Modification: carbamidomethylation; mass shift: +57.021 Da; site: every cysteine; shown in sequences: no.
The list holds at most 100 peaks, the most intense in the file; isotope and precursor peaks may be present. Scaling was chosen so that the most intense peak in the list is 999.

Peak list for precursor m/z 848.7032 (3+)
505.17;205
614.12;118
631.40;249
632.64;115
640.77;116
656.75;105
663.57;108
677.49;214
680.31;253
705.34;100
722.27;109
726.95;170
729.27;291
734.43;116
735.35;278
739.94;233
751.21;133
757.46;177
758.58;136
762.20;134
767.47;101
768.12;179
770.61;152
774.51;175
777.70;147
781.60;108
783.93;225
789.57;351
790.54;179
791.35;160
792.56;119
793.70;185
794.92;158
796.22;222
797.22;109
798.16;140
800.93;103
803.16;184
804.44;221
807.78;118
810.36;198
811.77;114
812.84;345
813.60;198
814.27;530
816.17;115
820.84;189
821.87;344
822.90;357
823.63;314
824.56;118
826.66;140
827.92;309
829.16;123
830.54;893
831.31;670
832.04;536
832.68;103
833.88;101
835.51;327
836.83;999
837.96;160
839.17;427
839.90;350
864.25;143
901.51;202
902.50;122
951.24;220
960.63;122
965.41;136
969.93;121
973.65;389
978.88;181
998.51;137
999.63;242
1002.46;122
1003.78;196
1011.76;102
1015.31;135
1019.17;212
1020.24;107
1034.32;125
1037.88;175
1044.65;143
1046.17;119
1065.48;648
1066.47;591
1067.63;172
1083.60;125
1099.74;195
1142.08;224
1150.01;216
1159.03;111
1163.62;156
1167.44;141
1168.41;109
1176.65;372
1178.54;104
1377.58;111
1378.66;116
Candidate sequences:
- QCGELFEGLETLTDCGGGDGTTAR, probability 99%
Chemical formula: C102H162N30O42S2
Precursor mass error: -1.0 ppm
Intensity explained: 16%
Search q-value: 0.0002
Residues the ladder does not order: Q1-L5, C15-G16, G18-D19, G20-T22, A23-R24
Marked peaks:
- y5, 505.17
- y13++, 640.77
- y7, 677.49
- y8, 734.43
- b6, 735.35
- b13++, 739.94
- y16++, 812.84
- b7, 864.25
- y10, 951.24
- y19++, 978.88
- b9, 1034.32
- b22++, 1150.01
- b10, 1163.62
- y12, 1167.44
- y12 isotope, 1168.41
- b23-H2O++, 1176.65
- b12, 1377.58
- b12 isotope, 1378.66

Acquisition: Digestion protease: trypsin. Fragmentation: CID. Fragment tolerance: 0.5 m/z.